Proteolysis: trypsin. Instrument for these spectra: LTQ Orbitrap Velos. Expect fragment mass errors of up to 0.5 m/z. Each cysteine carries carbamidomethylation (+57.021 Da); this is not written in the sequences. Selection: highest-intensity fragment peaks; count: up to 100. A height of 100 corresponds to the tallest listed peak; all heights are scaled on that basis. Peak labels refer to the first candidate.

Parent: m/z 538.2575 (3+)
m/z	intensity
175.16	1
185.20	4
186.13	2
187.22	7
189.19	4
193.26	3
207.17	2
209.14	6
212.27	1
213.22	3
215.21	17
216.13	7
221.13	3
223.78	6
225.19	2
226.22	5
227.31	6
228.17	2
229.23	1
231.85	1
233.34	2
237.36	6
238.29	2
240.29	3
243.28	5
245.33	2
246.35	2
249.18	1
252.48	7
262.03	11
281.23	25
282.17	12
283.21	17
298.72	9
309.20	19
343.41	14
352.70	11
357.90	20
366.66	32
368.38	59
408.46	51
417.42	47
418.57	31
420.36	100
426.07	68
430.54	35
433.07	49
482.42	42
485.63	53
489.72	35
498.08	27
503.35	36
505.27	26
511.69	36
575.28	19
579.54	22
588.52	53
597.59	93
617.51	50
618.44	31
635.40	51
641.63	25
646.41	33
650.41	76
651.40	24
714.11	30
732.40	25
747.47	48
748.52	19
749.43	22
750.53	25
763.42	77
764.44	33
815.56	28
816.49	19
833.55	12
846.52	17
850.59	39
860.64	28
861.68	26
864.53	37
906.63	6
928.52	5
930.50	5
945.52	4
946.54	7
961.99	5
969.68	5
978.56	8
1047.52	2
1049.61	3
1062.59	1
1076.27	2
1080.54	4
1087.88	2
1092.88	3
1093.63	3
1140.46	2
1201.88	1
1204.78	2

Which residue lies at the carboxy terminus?
R, arginine.

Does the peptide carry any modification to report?
No.

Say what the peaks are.
420.36 → y4
635.40 → y6
749.43 → y7
850.59 → y8
426.07 → y8^2
482.42 → y9^2
714.11 → y13^2
187.22 → b2
650.41 → b6
763.42 → b7
864.53 → b8
433.07 → b8^2
978.56 → b9
489.72 → b9^2
597.59 → b11^2
732.40 → y7-NH3
946.54 → y9-NH3
846.52 → b8-H2O
588.52 → b11-H2O^2
651.40 → b6 13C
764.44 → b7 13C

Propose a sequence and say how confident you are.
ADKDGYITNNTGTSR
Chance of being right: 0.99

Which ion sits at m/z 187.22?
m/z 187.22: b2, the first 2 residues (AD), charge 1+.